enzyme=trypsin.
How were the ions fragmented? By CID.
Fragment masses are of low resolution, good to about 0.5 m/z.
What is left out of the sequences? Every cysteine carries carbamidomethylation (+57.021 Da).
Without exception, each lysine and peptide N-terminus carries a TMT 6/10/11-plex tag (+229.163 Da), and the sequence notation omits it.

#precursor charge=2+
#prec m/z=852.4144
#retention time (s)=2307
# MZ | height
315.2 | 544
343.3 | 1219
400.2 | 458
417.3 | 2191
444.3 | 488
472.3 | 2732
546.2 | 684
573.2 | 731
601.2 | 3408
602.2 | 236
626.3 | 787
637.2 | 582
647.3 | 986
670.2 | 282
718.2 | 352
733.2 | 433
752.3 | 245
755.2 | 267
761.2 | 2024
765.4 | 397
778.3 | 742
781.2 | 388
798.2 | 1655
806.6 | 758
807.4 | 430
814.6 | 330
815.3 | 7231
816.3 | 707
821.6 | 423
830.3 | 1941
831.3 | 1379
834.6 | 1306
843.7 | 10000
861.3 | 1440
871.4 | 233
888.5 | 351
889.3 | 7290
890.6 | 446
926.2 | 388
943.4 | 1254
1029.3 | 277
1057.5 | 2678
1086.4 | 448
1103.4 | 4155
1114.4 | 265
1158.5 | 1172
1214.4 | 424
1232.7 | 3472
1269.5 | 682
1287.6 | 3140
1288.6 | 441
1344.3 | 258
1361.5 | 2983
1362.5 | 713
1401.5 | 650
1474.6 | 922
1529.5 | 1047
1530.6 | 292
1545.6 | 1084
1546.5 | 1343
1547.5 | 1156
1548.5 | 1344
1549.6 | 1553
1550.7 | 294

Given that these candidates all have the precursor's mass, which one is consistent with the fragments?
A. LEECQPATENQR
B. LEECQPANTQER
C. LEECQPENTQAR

Candidate A, LEECQPATENQR.

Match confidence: 0.99
Explained peaks: 417.3 [y3], 546.2 [y4], 647.3 [y5], 718.2 [y6], 815.3 [y7], 943.4 [y8], 1103.4 [y9], 1232.7 [y10], 1361.5 [y11], 343.3 [b1], 472.3 [b2], 601.2 [b3], 761.2 [b4], 889.3 [b5], 1057.5 [b7], 1158.5 [b8], 1287.6 [b9], 1401.5 [b10], 1529.5 [b11], 400.2 [y3-NH3], 798.2 [y7-NH3], 926.2 [y8-NH3], 1086.4 [y9-NH3], 1214.4 [y10-H2O], 871.4 [b5-H2O], 1269.5 [b9-H2O], 315.2 [a1], 444.3 [a2], 573.2 [a3], 733.2 [a4], 861.3 [a5], 843.7 [p-H2O 2+], 602.2 [b3 13C], 816.3 [y7 13C], 1288.6 [b9 13C], 1362.5 [y11 13C], 1530.6 [b11 13C]